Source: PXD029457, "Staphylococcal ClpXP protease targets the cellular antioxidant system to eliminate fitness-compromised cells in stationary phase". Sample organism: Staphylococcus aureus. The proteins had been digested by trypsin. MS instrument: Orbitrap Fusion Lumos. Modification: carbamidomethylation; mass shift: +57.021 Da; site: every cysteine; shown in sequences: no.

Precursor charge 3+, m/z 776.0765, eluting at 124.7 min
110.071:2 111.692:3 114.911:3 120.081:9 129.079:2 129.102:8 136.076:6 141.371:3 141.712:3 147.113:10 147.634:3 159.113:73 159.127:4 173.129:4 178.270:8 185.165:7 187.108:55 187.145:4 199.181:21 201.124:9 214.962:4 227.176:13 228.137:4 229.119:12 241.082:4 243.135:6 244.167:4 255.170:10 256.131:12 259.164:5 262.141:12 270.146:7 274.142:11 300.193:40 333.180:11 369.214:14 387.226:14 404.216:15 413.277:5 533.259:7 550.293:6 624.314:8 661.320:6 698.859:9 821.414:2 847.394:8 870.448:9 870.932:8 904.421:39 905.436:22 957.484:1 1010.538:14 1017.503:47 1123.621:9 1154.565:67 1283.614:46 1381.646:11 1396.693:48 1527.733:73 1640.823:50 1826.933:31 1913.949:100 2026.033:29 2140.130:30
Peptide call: SVILSSVLMLEHLGWQEAADK, 99%
Calculated mass: 2325.2039 Da
Precursor error: +1.6 ppm
Source protein: Isocitrate dehydrogenase [NADP] (icd, P65099)
Species: Staphylococcus aureus
Precursor neutral mass: 2325.208 Da
Residues whose order the peaks leave open: S1-V2
Peak labels: 110.071 = imm H; 129.102 = y1-H2O; 147.113 = y1; 159.113 = a2; 173.129 = internal LS-CO; 187.108 = b2; 199.181 = internal IL-CO; 201.124 = internal LS; 227.176 = internal IL; 243.135 = internal LE; 256.131 = internal SSV-H2O; 262.141 = y2; 274.142 = internal SSV; 300.193 = b3; 333.180 = y3; 387.226 = internal LSSV; 404.216 = y4; 413.277 = b4; 533.259 = y5; 661.320 = y6; 698.859 = y12²⁺; 847.394 = y7; 870.448 = y15²⁺; 904.421 = y8; 957.484 = y17²⁺; 1017.503 = y9; 1154.565 = y10; 1283.614 = y11; 1396.693 = y12; 1527.733 = y13; 1640.823 = y14; 1826.933 = y16; 1913.949 = y17; 2140.130 = y19